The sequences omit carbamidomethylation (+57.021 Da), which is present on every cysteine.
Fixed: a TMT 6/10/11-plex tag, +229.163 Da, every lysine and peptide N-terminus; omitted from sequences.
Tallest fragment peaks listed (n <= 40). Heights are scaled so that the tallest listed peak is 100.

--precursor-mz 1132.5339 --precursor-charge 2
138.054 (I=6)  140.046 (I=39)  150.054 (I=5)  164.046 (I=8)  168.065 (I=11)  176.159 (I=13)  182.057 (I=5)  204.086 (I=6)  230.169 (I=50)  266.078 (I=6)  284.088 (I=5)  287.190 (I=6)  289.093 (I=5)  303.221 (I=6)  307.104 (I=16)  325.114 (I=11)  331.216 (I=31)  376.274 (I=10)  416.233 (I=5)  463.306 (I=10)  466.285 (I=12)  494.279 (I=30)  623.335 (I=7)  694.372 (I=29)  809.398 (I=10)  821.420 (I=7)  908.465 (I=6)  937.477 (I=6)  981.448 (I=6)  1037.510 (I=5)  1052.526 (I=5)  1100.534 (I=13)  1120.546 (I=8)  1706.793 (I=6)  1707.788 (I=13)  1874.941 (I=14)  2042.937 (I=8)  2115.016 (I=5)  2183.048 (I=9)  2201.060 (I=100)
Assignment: TYPTECVM[+15.9949]Q[+0.9840]VDACSK
Probability correct: 0.98
Mods: oxidation on M8 and deamidation on Q9; Elemental formula: C89[13C]8H156N20[15N]2O33S3; Calculated mass: 2263.0576 Da; Precursor mass error: -1.9 ppm; Cleavages seen: 11 of 14; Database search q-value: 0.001; Protein: Kazal-like domain-containing protein (NEMVEDRAFT_v1g9249, A7TB37); Residues: 25-39; Order taken from the database: P3-E5, V7-M8
Peak assignments:
376.274	y1
463.306	y2
623.335	y3
694.372	y4
809.398	y5
908.465	y6
1037.510	y7
331.216	b1
494.279	b2
821.420	b5
981.448	b6
1120.546	y8-CH4SO
1706.793	y13-CH4SO
303.221	a1
466.285	a2
1100.534	p-CH4SO 2+
230.169	intact tag
1707.788	y13-CH4SO 13C

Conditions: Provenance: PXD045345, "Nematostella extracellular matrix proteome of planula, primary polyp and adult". The sample under study is from Nematostella vectensis. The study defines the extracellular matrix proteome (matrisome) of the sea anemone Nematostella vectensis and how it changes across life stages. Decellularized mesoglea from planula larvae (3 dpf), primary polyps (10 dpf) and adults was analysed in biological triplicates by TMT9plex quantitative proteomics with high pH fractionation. Sample conditions: material: decellularized mesoglea (extracellular matrix). Protein cleavage by trypsin. Run on Q Exactive.